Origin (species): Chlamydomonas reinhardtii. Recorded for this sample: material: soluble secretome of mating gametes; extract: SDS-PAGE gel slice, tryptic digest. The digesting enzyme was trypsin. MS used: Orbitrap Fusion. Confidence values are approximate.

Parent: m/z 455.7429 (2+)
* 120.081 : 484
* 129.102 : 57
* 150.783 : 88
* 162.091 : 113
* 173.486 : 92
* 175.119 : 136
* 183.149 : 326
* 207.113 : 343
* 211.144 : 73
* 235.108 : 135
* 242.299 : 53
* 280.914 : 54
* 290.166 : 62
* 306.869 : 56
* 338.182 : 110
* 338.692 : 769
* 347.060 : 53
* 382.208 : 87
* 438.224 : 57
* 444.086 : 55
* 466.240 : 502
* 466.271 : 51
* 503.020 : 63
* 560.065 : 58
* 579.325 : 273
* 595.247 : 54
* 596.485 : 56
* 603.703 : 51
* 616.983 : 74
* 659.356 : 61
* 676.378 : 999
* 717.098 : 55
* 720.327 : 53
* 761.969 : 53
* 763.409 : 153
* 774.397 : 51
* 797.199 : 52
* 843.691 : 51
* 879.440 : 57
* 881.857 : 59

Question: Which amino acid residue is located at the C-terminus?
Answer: Arginine, i.e. R.

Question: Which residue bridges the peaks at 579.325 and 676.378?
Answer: They sit 97.053 apart, and that matches proline (P) (residue mass 97.053).

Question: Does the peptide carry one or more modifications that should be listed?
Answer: No modifications to list.

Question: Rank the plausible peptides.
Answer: FSPIQYR (0.99)

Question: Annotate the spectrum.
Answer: y1 = 175.119; y2 = 338.182; y3 = 466.240; y4 = 579.325; y4 2+ = 290.166; y5 = 676.378; y5 2+ = 338.692; y6 = 763.409; y6 2+ = 382.208; b2 = 235.108; y5-NH3 = 659.356; a2 = 207.113; int. PI-CO = 183.149; int. PI = 211.144; F immonium = 120.081

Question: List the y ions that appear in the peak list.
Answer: y1, y2, y3, y4, y5 and y6.

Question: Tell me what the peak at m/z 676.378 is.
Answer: The signal at m/z 676.378 is annotated y5: the last 5 residues (PIQYR), charge 1+.

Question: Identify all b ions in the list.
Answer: b2.

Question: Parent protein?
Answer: Plastid lipid-associated protein/fibrillin conserved domain-containing protein (CHLRE_16g674800v5, A0A2K3CVH1), residues 118 to 124.